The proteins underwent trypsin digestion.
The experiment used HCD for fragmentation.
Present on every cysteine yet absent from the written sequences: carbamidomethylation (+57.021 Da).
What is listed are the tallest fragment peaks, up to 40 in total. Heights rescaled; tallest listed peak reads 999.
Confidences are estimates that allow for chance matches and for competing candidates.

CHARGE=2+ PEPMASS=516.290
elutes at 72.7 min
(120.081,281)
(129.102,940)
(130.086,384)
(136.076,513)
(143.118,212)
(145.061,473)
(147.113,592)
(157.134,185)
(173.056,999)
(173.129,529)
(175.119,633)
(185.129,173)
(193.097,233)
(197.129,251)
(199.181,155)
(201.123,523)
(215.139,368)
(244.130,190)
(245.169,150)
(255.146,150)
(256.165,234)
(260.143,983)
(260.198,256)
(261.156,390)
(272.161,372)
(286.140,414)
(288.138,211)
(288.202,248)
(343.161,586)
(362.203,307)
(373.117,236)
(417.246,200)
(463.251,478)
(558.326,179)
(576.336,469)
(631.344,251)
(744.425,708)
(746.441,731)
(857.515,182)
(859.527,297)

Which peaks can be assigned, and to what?
y1 at 147.11 | y2 at 261.16 | y3 at 362.20 | y4 at 463.25 | y5 at 576.34 | y7 at 746.44 | y8 at 859.53 | b1 at 173.06 | b2 at 286.14 | b3 at 343.16 | y1-H2O at 129.10 | y1-NH3 at 130.09 | y2-NH3 at 244.13 | y5-H2O at 558.33 | a1 at 145.06 | internal LT-H2O at 197.13 | internal LT at 215.14

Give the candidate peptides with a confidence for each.
[Carbamyl]-EIGILTTNK (high)

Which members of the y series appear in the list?
y1, y2, y3, y4, y5, y7 and y8.